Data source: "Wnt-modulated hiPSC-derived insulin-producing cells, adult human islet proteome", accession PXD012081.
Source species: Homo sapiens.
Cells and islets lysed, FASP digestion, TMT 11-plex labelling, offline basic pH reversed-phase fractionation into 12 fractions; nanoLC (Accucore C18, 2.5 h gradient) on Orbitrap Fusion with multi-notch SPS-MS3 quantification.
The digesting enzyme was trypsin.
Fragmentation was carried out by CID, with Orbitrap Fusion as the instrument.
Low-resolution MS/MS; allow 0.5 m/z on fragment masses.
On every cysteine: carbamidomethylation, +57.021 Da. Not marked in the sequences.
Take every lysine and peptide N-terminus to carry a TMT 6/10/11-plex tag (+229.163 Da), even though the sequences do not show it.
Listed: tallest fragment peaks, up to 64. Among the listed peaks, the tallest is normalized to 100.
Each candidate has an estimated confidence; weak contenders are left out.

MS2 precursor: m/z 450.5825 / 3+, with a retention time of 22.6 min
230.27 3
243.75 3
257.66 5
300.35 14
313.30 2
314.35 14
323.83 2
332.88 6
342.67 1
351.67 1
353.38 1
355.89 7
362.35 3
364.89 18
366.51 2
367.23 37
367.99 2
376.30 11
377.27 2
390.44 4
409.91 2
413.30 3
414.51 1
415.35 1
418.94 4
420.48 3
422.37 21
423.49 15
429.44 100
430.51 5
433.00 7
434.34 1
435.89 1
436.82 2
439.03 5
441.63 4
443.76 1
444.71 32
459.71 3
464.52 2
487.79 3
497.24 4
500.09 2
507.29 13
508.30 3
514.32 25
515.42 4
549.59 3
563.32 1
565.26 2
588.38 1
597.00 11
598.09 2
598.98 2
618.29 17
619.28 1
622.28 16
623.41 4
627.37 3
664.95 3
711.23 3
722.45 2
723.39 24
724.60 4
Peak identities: y1 at 376.30 | y2 at 507.29 | y3 at 622.28 | y4 at 723.39 | y4²⁺ at 362.35 | y5²⁺ at 418.94 | b2 at 514.32 | b2²⁺ at 257.66 | b3 at 627.37 | b3²⁺ at 314.35 | b4²⁺ at 364.89 | b5²⁺ at 422.37 | parent-H2O³⁺ at 444.71 | y2 isotope at 508.30 | b2 isotope at 515.42 | y3 isotope at 623.41
Ranked matches: {"M[+15.9949]HITDMK": 0.99}
Precursor error: +0.6 ppm | Matched intensity: 39% | Bond coverage: 5 of 6 | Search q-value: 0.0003 | Neutral mass: 1348.726 Da